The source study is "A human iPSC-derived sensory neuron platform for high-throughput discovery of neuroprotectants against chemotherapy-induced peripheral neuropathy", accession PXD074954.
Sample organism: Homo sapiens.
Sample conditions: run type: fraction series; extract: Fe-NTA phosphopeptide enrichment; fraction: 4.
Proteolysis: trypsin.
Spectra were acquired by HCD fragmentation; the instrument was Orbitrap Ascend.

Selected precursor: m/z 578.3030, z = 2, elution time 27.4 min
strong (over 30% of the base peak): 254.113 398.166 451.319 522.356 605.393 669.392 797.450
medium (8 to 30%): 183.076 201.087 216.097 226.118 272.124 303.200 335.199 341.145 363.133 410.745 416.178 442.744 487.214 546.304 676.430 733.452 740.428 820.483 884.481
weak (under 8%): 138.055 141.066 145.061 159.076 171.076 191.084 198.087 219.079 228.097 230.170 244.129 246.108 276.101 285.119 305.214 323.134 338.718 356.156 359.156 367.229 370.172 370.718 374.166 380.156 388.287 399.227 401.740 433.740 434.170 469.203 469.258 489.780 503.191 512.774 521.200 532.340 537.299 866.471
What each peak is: 451.319 -> y1 +K[TMTpro]; 522.356 -> y2 +A; 669.392 -> y3 +M[Oxidation]; 740.428 -> y4 +A; 370.718 -> y4 2+; 797.450 -> y5 +G; 399.227 -> y5 2+; 884.481 -> y6 +S; 442.744 -> y6 2+; 201.087 -> b2 +[Acetyl]-AS; 272.124 -> b3 +A; 359.156 -> b4 +S; 416.178 -> b5 +G; 487.214 -> b6 +A; 605.393 -> y3-CH4SO; 676.430 -> y4-CH4SO; 338.718 -> y4-CH4SO 2+; 733.452 -> y5-CH4SO; 367.229 -> y5-CH4SO 2+; 820.483 -> y6-CH4SO; 866.471 -> y6-H2O; 410.745 -> y6-CH4SO 2+; 433.740 -> y6-H2O 2+; 469.258 -> y7-H2O 2+; 512.774 -> y8-H2O 2+; 183.076 -> b2-H2O; 254.113 -> b3-H2O; 341.145 -> b4-H2O; 398.166 -> b5-H2O; 469.203 -> b6-H2O; 244.129 -> a3; 546.304 -> prec-CH4SO 2+; 141.066 -> internal SA-H2O; 145.061 -> internal SG; 159.076 -> internal SA; 191.084 -> internal AM[Oxidation]-CO; 198.087 -> internal ASG-H2O; 216.097 -> internal ASG; 219.079 -> internal AM[Oxidation]; 228.097 -> internal SAS-H2O; 246.108 -> internal SAS; 276.101 -> internal GAM[Oxidation]; 363.133 -> internal SGAM[Oxidation]; 305.214 -> intact tag
Ranked matches:
1) [Acetyl]-ASASGAM[Oxidation]AK[TMTpro] - 0.99
Precursor mass error: -1.0 ppm
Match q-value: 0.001
Residues the ladder does not order: A1-S2